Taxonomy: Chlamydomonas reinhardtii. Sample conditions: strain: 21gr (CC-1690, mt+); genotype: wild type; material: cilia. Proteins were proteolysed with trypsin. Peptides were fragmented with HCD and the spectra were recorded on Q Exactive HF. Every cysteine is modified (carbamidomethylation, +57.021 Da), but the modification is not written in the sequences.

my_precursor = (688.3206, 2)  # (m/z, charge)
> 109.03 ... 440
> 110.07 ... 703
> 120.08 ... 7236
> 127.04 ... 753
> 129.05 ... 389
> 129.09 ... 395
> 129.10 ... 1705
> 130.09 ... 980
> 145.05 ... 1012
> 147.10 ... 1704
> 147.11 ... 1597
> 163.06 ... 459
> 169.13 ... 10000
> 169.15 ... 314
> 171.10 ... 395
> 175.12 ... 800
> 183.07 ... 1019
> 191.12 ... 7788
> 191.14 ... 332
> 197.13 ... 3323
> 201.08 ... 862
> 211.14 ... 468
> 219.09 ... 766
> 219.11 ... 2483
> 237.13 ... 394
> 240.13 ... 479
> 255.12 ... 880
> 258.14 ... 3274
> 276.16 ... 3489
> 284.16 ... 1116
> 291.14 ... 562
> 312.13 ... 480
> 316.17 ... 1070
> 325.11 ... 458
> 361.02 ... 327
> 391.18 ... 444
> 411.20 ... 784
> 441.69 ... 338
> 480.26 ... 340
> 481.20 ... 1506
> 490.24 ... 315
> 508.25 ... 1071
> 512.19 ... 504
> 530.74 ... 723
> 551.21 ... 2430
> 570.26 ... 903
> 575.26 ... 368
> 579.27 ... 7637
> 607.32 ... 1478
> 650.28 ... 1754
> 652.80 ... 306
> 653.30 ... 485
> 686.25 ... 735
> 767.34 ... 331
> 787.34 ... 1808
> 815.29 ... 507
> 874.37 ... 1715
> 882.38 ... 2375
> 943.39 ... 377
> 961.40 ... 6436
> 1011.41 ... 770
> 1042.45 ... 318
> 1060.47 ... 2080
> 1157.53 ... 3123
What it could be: {"AFPVSSHVCDEK": "99%"}
Elemental formula: C59H90N16O20S; Explained intensity: 81%; Protein: Uncharacterized protein (CHLRE_12g484900v5, A0A2K3D1R4); Protein positions: 8-19; Protein's organism: Chlamydomonas reinhardtii; Neutral mass: 1374.627 Da; Order taken from the database: none
Assignments:
> 109.03 ... 440 n/a
> 110.07 ... 703 imm H
> 120.08 ... 7236 imm F
> 127.04 ... 753 n/a
> 129.05 ... 389 n/a
> 129.09 ... 395 n/a
> 129.10 ... 1705 y1-H2O
> 130.09 ... 980 y1-NH3
> 145.05 ... 1012 n/a
> 147.10 ... 1704 n/a
> 147.11 ... 1597 y1
> 163.06 ... 459 n/a
> 169.13 ... 10000 int PV-CO
> 169.15 ... 314 n/a
> 171.10 ... 395 n/a
> 175.12 ... 800 n/a
> 183.07 ... 1019 n/a
> 191.12 ... 7788 a2
> 191.14 ... 332 n/a
> 197.13 ... 3323 int PV
> 201.08 ... 862 n/a
> 211.14 ... 468 n/a
> 219.09 ... 766 n/a
> 219.11 ... 2483 b2
> 237.13 ... 394 int HV
> 240.13 ... 479 n/a
> 255.12 ... 880 n/a
> 258.14 ... 3274 y2-H2O
> 276.16 ... 3489 y2
> 284.16 ... 1116 int PVS
> 291.14 ... 562 n/a
> 312.13 ... 480 int SSH
> 316.17 ... 1070 b3
> 325.11 ... 458 n/a
> 361.02 ... 327 n/a
> 391.18 ... 444 y3
> 411.20 ... 784 int VSSH
> 441.69 ... 338 n/a
> 480.26 ... 340 n/a
> 481.20 ... 1506 y8++
> 490.24 ... 315 n/a
> 508.25 ... 1071 int PVSSH
> 512.19 ... 504 int HVCD
> 530.74 ... 723 y9++
> 551.21 ... 2430 y4
> 570.26 ... 903 y10-H2O++
> 575.26 ... 368 n/a
> 579.27 ... 7637 y10++
> 607.32 ... 1478 int PVSSHV
> 650.28 ... 1754 y5
> 652.80 ... 306 y11++
> 653.30 ... 485 y11++ isotope
> 686.25 ... 735 n/a
> 767.34 ... 331 n/a
> 787.34 ... 1808 y6
> 815.29 ... 507 n/a
> 874.37 ... 1715 y7
> 882.38 ... 2375 n/a
> 943.39 ... 377 y8-H2O
> 961.40 ... 6436 y8
> 1011.41 ... 770 n/a
> 1042.45 ... 318 y9-H2O
> 1060.47 ... 2080 y9
> 1157.53 ... 3123 y10